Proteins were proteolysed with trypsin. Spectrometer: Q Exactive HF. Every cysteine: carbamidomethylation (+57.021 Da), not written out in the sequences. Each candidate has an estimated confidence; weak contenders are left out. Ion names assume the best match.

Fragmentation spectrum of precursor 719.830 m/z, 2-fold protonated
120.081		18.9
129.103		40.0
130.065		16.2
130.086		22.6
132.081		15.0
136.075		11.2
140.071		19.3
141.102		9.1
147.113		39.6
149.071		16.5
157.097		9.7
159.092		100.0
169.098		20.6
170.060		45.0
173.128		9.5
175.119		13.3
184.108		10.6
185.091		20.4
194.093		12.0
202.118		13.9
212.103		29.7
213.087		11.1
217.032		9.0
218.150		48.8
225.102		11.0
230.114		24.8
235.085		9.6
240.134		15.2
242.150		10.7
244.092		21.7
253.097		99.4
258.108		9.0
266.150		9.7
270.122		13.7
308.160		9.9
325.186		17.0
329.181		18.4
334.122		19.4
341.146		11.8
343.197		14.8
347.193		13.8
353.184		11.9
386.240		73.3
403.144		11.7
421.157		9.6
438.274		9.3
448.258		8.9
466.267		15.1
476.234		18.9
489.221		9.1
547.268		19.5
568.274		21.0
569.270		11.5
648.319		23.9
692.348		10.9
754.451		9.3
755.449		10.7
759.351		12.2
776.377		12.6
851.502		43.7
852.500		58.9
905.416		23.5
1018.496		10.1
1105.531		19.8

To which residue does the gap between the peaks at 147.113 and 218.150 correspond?
The peaks are 71.037 apart, matching alanine (A) with residue mass 71.037.

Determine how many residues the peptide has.
It contains 12 residues.

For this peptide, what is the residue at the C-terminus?
Lysine, i.e. K.

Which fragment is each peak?
147.113 [y1], 218.150 [y2], 347.193 [y3], 476.234 [y4], 547.268 [y5], 648.319 [y6], 776.377 [y7], 905.416 [y8], 1018.496 [y9], 1105.531 [y10], 334.122 [b2], 421.157 [b3], 129.103 [y1-H2O], 130.086 [y1-NH3], 329.181 [y3-H2O], 759.351 [y7-NH3], 270.122 [b2-CH4SO], 403.144 [b3-H2O], 159.092 [imm W]

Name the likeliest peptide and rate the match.
WM[Oxidation]SIEQTAEEAK (prob. 99%)